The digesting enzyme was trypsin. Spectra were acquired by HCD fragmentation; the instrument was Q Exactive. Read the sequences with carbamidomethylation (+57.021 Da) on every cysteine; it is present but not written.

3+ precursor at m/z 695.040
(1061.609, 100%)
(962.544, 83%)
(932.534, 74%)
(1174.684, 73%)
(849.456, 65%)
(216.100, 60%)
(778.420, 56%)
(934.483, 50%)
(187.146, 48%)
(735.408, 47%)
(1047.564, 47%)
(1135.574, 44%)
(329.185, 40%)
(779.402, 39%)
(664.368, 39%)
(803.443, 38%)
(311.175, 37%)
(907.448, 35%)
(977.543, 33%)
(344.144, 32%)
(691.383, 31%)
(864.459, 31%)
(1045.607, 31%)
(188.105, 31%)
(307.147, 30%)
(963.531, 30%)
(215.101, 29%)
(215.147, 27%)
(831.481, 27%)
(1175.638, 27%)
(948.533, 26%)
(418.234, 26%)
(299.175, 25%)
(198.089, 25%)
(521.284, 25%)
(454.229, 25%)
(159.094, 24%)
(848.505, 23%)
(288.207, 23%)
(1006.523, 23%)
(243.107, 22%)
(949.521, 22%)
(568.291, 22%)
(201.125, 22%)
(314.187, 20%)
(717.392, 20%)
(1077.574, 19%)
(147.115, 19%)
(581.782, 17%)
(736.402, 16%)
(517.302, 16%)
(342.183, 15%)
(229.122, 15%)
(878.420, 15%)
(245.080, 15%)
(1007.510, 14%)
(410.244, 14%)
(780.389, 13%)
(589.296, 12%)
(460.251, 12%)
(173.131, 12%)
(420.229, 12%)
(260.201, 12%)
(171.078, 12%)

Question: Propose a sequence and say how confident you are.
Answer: WQVHLDQVEVASGLTLCK
Estimated probability: 0.90

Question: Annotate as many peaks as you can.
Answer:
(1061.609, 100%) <unassigned>
(962.544, 83%) <unassigned>
(932.534, 74%) <unassigned>
(1174.684, 73%) <unassigned>
(849.456, 65%) <y8>
(216.100, 60%) <int. ASG>
(778.420, 56%) <y7>
(934.483, 50%) <unassigned>
(187.146, 48%) <unassigned>
(735.408, 47%) <unassigned>
(1047.564, 47%) <unassigned>
(1135.574, 44%) <b9>
(329.185, 40%) <int. ASGL>
(779.402, 39%) <b6>
(664.368, 39%) <b5>
(803.443, 38%) <unassigned>
(311.175, 37%) <unassigned>
(907.448, 35%) <b7>
(977.543, 33%) <unassigned>
(344.144, 32%) <unassigned>
(691.383, 31%) <y6>
(864.459, 31%) <unassigned>
(1045.607, 31%) <unassigned>
(188.105, 31%) <unassigned>
(307.147, 30%) <y2>
(963.531, 30%) <unassigned>
(215.101, 29%) <unassigned>
(215.147, 27%) <unassigned>
(831.481, 27%) <unassigned>
(1175.638, 27%) <unassigned>
(948.533, 26%) <y9>
(418.234, 26%) <unassigned>
(299.175, 25%) <unassigned>
(198.089, 25%) <int. ASG-H2O>
(521.284, 25%) <y4>
(454.229, 25%) <b7++>
(159.094, 24%) <W immonium>
(848.505, 23%) <unassigned>
(288.207, 23%) <unassigned>
(1006.523, 23%) <b8>
(243.107, 22%) <unassigned>
(949.521, 22%) <unassigned>
(568.291, 22%) <b9++>
(201.125, 22%) <unassigned>
(314.187, 20%) <unassigned>
(717.392, 20%) <unassigned>
(1077.574, 19%) <y10>
(147.115, 19%) <y1>
(581.782, 17%) <unassigned>
(736.402, 16%) <unassigned>
(517.302, 16%) <unassigned>
(342.183, 15%) <unassigned>
(229.122, 15%) <unassigned>
(878.420, 15%) <unassigned>
(245.080, 15%) <unassigned>
(1007.510, 14%) <unassigned>
(410.244, 14%) <unassigned>
(780.389, 13%) <unassigned>
(589.296, 12%) <unassigned>
(460.251, 12%) <unassigned>
(173.131, 12%) <unassigned>
(420.229, 12%) <y3>
(260.201, 12%) <unassigned>
(171.078, 12%) <unassigned>